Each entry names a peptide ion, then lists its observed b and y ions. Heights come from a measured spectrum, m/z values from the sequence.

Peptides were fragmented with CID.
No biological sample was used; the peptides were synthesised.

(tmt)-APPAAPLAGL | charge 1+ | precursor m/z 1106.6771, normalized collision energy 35
470.297(50) "y5"
541.334(20) "y6"
566.350(60) "b4"
637.387(210) "b5"
709.424(20) "y8"
806.477(1000) "y9"
847.524(60) "b7"
918.561(130) "b8"
975.582(50) "b9"

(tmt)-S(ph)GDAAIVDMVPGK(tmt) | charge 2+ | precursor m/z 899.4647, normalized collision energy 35
376.276(690) "y1"
397.169(90) "b1"
433.297(60) "y2"
438.247(10) "y6^2+"
454.190(40) "b2"
487.781(70) "y7^2+"
530.350(1000) "y3"
544.323(30) "y8^2+"
569.217(270) "b3"
579.841(10) "y9^2+"
615.360(50) "y10^2+"
629.418(170) "y4"
640.254(120) "b4"
672.873(60) "y11^2+"
701.384(40) "y12^2+"
711.291(440) "b5"
760.459(480) "y5"
824.375(460) "b6"
875.486(440) "y6"
923.444(190) "b7"
974.554(300) "y7"
1038.471(360) "b8"
1087.638(110) "y8"
1158.675(100) "y9"
1169.511(150) "b9"
1229.713(260) "y10"
1268.579(400) "b10"
1365.632(50) "b11"
1401.761(90) "y12"
1422.654(110) "b12"

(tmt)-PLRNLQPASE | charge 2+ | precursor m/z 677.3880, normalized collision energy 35
235.092(70) "y2"
306.130(20) "y3"
403.182(390) "y4"
412.271(50) "b5^2+"
440.307(40) "b2"
476.301(610) "b6^2+"
514.280(30) "y9^2+"
524.827(320) "b7^2+"
531.241(30) "y5"
560.345(670) "b8^2+"
596.408(60) "b3"
603.861(660) "b9^2+"
710.451(40) "b4"
758.368(10) "y7"
823.535(140) "b5"
914.469(50) "y8"
951.594(1000) "b6"
1027.553(20) "y9"
1119.684(50) "b8"

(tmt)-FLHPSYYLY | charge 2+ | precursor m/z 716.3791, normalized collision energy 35
295.165(10) "y2"
406.237(40) "b5^2+"
458.229(10) "y3"
487.768(140) "b6^2+"
490.323(30) "b2"
569.300(1000) "b7^2+"
625.842(770) "b8^2+"
627.382(260) "b3"
805.377(100) "y6"
811.466(20) "b5"
974.530(50) "b6"
1137.593(20) "b7"

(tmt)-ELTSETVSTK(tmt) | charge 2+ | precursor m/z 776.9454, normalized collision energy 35
359.213(620) "b1"
376.276(320) "y1"
472.297(500) "b2"
477.323(310) "y2"
490.777(10) "y7^2+"
564.355(1000) "y3"
573.345(440) "b3"
660.377(260) "b4"
663.424(410) "y4"
764.472(520) "y5"
789.419(450) "b5"
890.467(510) "b6"
893.514(290) "y6"
980.546(690) "y7"
989.535(390) "b7"
1076.567(210) "b8"
1081.594(770) "y8"
1177.615(90) "b9"
1194.678(550) "y9"

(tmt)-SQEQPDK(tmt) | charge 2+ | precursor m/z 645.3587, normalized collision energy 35
317.202(78) "b1"
376.276(1000) "y1"
445.261(118) "b2"
491.303(59) "y2"
574.303(490) "b3"
588.355(686) "y3"
702.362(588) "b4"
716.414(157) "y4"
845.457(118) "y5"
914.442(980) "b6"
973.515(59) "y6"

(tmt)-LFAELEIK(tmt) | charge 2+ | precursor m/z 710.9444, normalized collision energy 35
343.254(590) "b1"
376.276(640) "y1"
489.360(740) "y2"
490.323(420) "b2"
561.360(400) "b3"
618.402(390) "y3"
690.402(570) "b4"
731.486(610) "y4"
803.486(350) "b5"
860.529(290) "y5"
931.566(520) "y6"
932.529(1000) "b6"
1045.613(370) "b7"
1078.635(940) "y7"

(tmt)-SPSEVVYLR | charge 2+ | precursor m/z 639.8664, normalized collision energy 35
288.203(40) "y2"
317.202(380) "b1"
451.266(50) "y3"
481.769(30) "y8^2+"
501.287(40) "b3"
550.335(60) "y4"
649.403(310) "y5"
729.398(290) "b5"
778.446(30) "y6"
828.466(610) "b6"
865.478(40) "y7"
962.531(1000) "y8"
991.530(380) "b7"
1104.614(300) "b8"

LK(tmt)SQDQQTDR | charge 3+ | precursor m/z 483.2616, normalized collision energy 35
175.119(70) "y1"
236.178(30) "b2^2+"
279.694(70) "b3^2+"
290.146(70) "y2"
324.159(20) "y5^2+"
343.724(130) "b4^2+"
381.672(80) "y6^2+"
391.194(230) "y3"
401.237(290) "b5^2+"
445.702(60) "y7^2+"
465.266(90) "b6^2+"
471.349(1000) "b2"
489.218(10) "y8^2+"
519.252(270) "y4"
529.296(120) "b7^2+"
558.381(80) "b3"
579.819(30) "b8^2+"
637.333(130) "b9^2+"
647.311(220) "y5"
667.847(60) "y9^2+"
686.440(50) "b4"
762.338(370) "y6"
801.467(50) "b5"
977.428(10) "y8"

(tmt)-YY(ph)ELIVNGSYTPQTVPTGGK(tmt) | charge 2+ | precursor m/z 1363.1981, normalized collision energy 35
393.234(10) "b1"
433.297(10) "y2"
490.319(60) "y3"
591.366(30) "y4"
636.263(30) "b2"
688.419(1000) "y5"
689.382(210) "y11^2+"
765.306(180) "b3"
787.488(130) "y6"
818.431(30) "y14^2+"
878.390(260) "b4"
888.535(130) "y7"
924.507(50) "y16^2+"
981.049(20) "y17^2+"
991.474(340) "b5"
1016.594(60) "y8"
1045.570(20) "y18^2+"
1090.542(370) "b6"
1113.646(480) "y9"
1167.085(40) "y19^2+"
1204.585(220) "b7"
1214.694(230) "y10"
1261.607(100) "b8"
1348.639(70) "b9"
1377.758(50) "y11"
1464.790(60) "y12"
1511.702(80) "b10"
1521.811(140) "y13"
1612.750(210) "b11"
1635.854(150) "y14"
1709.802(10) "b12"
1734.922(110) "y15"
1837.861(60) "b13"
1848.006(40) "y16"
1938.909(30) "b14"

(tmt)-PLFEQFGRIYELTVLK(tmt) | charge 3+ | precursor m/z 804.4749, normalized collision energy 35
345.242(71) "y4^2+"
376.276(1000) "y1"
401.784(24) "y5^2+"
440.307(190) "b2"
466.305(48) "y6^2+"
489.360(881) "y2"
547.837(48) "y7^2+"
587.375(310) "b3"
588.428(595) "y3"
602.837(428) "b8^2+"
604.379(119) "y8^2+"
659.379(310) "b9^2+"
682.429(190) "y9^2+"
689.476(643) "y4"
710.940(286) "y10^2+"
716.418(667) "b4"
740.911(905) "b10^2+"
805.432(71) "b11^2+"
844.477(262) "b5"
848.503(476) "y12^2+"
861.974(595) "b12^2+"
912.498(857) "b13^2+"
913.025(452) "y13^2+"
931.603(214) "y6"
962.033(405) "b14^2+"
986.559(452) "y14^2+"
991.545(333) "b6"
1018.575(786) "b15^2+"
1043.101(381) "y15^2+"
1048.567(143) "b7"
1094.666(238) "y7"
1204.668(48) "b8"
1207.750(190) "y8"
1317.752(71) "b9"
1363.851(48) "y9"
1480.815(24) "b10"
1722.942(24) "b12"
1823.989(24) "b13"

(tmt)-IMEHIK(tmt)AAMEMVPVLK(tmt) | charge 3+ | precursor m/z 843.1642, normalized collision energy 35
343.254(60) "b1"
376.276(170) "y1"
458.299(60) "y6^2+"
474.295(20) "b2"
489.360(120) "y2"
588.428(70) "y3"
603.337(70) "b3"
605.873(80) "b6^2+"
641.391(140) "b7^2+"
676.910(130) "b8^2+"
685.481(820) "y4"
740.396(70) "b4"
742.430(170) "b9^2+"
784.549(140) "y5"
806.951(440) "b10^2+"
853.480(60) "b5"
872.472(500) "b11^2+"
894.548(20) "y12^2+"
915.590(60) "y6"
922.006(1000) "b12^2+"
963.078(90) "y13^2+"
970.532(40) "b13^2+"
1020.066(60) "b14^2+"
1027.599(30) "y14^2+"
1044.632(50) "y7"
1076.609(50) "b15^2+"
1093.119(90) "y15^2+"
1175.673(50) "y8"
1210.738(20) "b6"
1246.710(20) "y9"
1317.747(20) "y10"

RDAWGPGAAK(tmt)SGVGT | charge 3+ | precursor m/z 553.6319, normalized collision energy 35
177.087(21) "y2"
276.155(10) "y3"
333.177(10) "y4"
343.172(21) "b3"
370.677(21) "b7^2+"
406.196(82) "b8^2+"
420.209(93) "y5"
424.756(21) "y7^2+"
441.714(41) "b9^2+"
460.274(31) "y8^2+"
488.785(113) "y9^2+"
529.252(165) "b4"
537.311(155) "y10^2+"
565.822(62) "y11^2+"
586.273(52) "b5"
620.343(495) "b10^2+"
658.862(31) "y12^2+"
663.859(206) "b11^2+"
683.326(21) "b6"
692.370(464) "b12^2+"
694.380(21) "y13^2+"
740.347(21) "b7"
741.904(1000) "b13^2+"
751.894(31) "y14^2+"
770.415(103) "b14^2+"
777.467(31) "y6"
811.385(31) "b8"
848.504(31) "y7"
882.422(10) "b9"